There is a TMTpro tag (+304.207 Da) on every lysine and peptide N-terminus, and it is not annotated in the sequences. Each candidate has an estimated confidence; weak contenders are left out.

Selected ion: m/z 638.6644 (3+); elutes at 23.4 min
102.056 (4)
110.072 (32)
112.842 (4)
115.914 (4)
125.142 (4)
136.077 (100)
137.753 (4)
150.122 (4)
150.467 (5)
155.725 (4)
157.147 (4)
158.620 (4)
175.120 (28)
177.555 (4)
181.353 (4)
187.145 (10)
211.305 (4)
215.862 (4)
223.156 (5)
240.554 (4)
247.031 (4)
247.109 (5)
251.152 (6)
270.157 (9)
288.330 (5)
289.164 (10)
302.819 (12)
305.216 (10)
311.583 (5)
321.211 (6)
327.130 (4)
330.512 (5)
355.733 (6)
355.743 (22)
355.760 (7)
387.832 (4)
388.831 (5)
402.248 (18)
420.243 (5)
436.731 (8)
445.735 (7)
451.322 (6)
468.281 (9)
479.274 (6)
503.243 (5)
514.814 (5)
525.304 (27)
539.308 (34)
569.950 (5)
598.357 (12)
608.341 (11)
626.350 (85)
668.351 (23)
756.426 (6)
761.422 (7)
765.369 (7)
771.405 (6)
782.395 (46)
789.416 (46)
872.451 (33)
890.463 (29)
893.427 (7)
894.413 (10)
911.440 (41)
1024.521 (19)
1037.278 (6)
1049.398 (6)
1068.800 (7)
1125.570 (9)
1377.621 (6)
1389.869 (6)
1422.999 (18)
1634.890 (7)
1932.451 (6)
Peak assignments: y1+ +R = 175.120, y2+ +N = 289.164, y3+ +L = 402.248, y4+ +H = 539.308, y4++ = 270.157, y5+ +E = 668.351, y6+ +N = 782.395, y7+ +E = 911.440, y8+ +L = 1024.521, y9+ +T = 1125.570, b1+ +Y = 468.281, b2+ +G = 525.304, b3+ +T = 626.350, b4+ +Y = 789.416, b5+ +T = 890.463, y6-NH3+ = 765.369, y7-H2O+ = 893.427, y7-NH3+ = 894.413, b3-H2O+ = 608.341, b4-H2O+ = 771.405, b5-H2O+ = 872.451, a3+ = 598.357, a4+ = 761.422, int HL-CO = 223.156, int HL = 251.152, Imm-E = 102.056, Imm-H = 110.072, Imm-Y = 136.077, tag ion = 305.216
Proposed peptide: YGTYTLENEHLNR (near certain, 99%)
Modified residues: only the fixed ones
Theoretical neutral mass: 1912.9604 Da
Explained intensity: 71%
Bonds covered: 12 of 12
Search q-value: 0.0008
Protein: Vesicle transport through interaction with t-SNAREs homolog 1B (Vti1b, O88384)
Organism: Mus musculus
Precursor neutral mass: 1912.971 Da
Residues the ladder does not order: none

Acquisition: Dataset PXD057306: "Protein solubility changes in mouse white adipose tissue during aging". The sample derives from Mus musculus. Recorded for this sample: run type: fraction series; material: white adipose tissue; fraction: basic pH reverse phase fraction 26. Digest: trypsin. Recorded with HCD fragmentation (instrument: Q Exactive HF).